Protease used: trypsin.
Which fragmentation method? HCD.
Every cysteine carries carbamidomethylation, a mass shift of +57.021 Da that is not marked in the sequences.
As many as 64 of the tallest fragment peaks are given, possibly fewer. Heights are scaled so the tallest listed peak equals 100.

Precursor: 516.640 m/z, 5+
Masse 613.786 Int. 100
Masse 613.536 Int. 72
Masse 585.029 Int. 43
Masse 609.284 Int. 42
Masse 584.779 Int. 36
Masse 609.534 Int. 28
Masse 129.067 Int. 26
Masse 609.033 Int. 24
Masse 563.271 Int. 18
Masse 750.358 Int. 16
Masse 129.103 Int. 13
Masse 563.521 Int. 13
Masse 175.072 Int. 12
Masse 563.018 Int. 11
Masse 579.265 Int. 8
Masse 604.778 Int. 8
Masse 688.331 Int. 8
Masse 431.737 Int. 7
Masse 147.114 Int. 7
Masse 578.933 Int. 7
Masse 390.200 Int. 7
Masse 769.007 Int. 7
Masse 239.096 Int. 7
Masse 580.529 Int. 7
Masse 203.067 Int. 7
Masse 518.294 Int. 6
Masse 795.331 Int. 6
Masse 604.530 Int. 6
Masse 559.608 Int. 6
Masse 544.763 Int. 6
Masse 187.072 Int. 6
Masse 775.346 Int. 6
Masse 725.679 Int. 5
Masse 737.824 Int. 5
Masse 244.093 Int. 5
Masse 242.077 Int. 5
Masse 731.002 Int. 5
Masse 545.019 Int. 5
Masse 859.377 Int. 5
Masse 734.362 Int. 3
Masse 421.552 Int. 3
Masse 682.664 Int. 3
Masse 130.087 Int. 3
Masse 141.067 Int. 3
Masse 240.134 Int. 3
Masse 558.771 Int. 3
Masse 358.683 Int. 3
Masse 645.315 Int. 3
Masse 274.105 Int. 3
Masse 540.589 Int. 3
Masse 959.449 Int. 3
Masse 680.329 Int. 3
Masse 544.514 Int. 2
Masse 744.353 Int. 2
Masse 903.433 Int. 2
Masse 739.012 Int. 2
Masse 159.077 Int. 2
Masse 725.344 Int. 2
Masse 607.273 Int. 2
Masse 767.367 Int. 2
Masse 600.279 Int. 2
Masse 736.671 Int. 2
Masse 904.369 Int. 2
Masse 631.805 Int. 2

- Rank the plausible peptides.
  GADSGEEKEEGIN[Deamidated]REDKTDKGGEK - 98%

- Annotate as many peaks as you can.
  147.114 y1+ +K; 390.200 y4+ +GGE; 518.294 y5+ +K; 734.362 y7+ +TD; 431.737 y8++ +K; 421.552 y11+++ +RED; 559.608 y15+++; 903.433 y16++ +E; 645.315 y17+++ +K; 688.331 y18+++ +E; 750.358 y20+++ +GE; 129.067 b2+ +GA; 244.093 b3+ +D; 859.377 b16++; 129.103 y1-H2O+; 130.087 y1-NH3+; 358.683 y7-H2O++; 544.763 y10-H2O++; 680.329 y12-H2O++

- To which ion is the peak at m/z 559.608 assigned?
  It is y15+++ at m/z 559.608: the last 15 residues (EGINREDKTDKGGEK), charge 3+.

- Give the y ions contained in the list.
  y1, y4, y5, y7, y8, y11, y15, y16, y17, y18 and y20.

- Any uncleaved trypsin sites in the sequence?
  4, on the C-terminal side of K8, R14, K17 and K20.

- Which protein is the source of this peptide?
  Protein PBDC1 (PBDC1, Q9BVG4), residues 194 to 217.